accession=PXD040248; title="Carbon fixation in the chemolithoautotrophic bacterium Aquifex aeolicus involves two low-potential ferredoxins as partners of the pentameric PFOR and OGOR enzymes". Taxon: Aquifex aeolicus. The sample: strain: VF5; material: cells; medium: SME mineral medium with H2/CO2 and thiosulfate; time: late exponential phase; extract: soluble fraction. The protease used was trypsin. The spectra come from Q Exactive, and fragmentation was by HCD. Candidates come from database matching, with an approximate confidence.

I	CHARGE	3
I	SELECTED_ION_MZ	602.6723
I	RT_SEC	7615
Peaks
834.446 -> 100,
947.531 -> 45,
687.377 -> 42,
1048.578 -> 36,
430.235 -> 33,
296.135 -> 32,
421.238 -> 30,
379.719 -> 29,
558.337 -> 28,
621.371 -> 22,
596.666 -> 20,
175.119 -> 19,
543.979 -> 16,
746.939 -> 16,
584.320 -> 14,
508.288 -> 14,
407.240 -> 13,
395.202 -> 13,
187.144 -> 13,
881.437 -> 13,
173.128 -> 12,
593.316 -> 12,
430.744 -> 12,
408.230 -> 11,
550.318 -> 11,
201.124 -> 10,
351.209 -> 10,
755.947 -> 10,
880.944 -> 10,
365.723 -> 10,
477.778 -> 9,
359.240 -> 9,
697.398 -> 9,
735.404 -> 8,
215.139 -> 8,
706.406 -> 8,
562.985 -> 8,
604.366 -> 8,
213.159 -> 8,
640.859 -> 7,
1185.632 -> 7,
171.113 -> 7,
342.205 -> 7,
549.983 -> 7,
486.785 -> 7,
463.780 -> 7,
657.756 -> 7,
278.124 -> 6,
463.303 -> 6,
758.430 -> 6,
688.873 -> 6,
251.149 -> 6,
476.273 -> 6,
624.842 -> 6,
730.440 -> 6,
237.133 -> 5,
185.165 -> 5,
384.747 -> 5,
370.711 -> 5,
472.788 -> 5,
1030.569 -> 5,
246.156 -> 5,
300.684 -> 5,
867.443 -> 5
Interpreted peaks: [(834.446, "y7"), (947.531, "y8"), (687.377, "y6"), (1048.578, "y9"), (296.135, "b3"), (421.238, "b8-18^2+"), (379.719, "b7^2+"), (558.337, "y5"), (621.371, "b6"), (596.666, "parent-18^3+"), (175.119, "y1"), (746.939, "y13-18^2+"), (584.320, "y10-18^2+"), (508.288, "b5"), (407.240, "GHVL internal"), (395.202, "b4"), (187.144, "TL-28 internal"), (550.318, "y14^3+ M+1"), (755.947, "y13^2+"), (477.778, "b9-18^2+"), (359.240, "y3"), (697.398, "y12-18^2+"), (215.139, "TL internal"), (706.406, "y12^2+"), (213.159, "VL internal"), (640.859, "y11-18^2+"), (1185.632, "y10"), (549.983, "y14^3+"), (486.785, "b9^2+"), (278.124, "b3-18"), (463.303, "HVLL internal"), (758.430, "b7"), (688.873, "b12^2+"), (251.149, "LH internal"), (624.842, "b11^2+"), (730.440, "a7"), (237.133, "HV internal"), (185.165, "VL-28 internal"), (370.711, "b7-18^2+"), (1030.569, "y9-18"), (246.156, "y2")]
Match: TGHVLLHTLFEQALAR - 0.99
Chemical formula: C82H132N24O22
Monoisotopic mass: 1804.9948 Da
Mass error: +0.1 ppm
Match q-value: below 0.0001
Source protein: Succinate dehydrogenase flavoprotein subunit (frdA, O66855)
Protein positions: 134-149
Taxon: Aquifex aeolicus
Neutral mass: 1804.995 Da